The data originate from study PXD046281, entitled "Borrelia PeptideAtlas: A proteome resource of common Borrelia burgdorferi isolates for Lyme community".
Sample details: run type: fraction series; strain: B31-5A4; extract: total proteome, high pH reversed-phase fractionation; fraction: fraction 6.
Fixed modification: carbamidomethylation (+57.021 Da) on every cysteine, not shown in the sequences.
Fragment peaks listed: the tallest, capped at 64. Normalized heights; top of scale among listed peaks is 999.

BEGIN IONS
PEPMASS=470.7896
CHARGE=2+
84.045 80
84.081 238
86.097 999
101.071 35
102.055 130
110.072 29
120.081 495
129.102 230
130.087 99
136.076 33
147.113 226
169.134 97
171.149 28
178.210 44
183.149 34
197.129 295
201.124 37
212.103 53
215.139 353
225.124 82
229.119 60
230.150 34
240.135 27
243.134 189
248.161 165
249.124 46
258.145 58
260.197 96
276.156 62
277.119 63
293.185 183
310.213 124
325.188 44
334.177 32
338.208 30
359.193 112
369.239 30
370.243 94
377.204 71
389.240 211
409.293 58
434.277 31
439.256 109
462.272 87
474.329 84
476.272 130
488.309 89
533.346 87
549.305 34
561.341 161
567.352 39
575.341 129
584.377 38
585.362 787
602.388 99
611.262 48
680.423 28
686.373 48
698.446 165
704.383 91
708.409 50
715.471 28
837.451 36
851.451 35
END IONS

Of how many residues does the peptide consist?
8 residues in total.

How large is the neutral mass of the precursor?
Result 939.565 Da; calc: (m/z − 1.00728) × 2.

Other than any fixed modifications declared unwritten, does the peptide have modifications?
Yes, it bears acetylation on the N-terminus and deamidation on N5.

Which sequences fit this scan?
1. [Acetyl]-SIIPN[Deamidated]LLK	0.99

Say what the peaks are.
86.097 Imm-L/I
585.362 y5
215.139 a2
84.081 Imm-K-NH3
129.102 y1-H2O
147.113 y1
243.134 b2
293.185 y5²⁺
698.446 y6
102.055 a1
439.256 IIPN[Deamidated] internal
130.087 y1-NH3
260.197 y2
488.309 y4
462.272 p-NH3²⁺
225.124 b2-H2O
229.119 N[Deamidated]L internal
201.124 N[Deamidated]L-CO internal
338.208 b3-H2O

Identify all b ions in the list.
b2.

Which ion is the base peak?
Peak m/z 86.097 -> Imm-L/I: the immonium ion of leucine or isoleucine.

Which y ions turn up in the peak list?
y1, y2, y4, y5 and y6.

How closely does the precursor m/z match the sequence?
Theory gives m/z 470.7893; the error is then +0.6 ppm.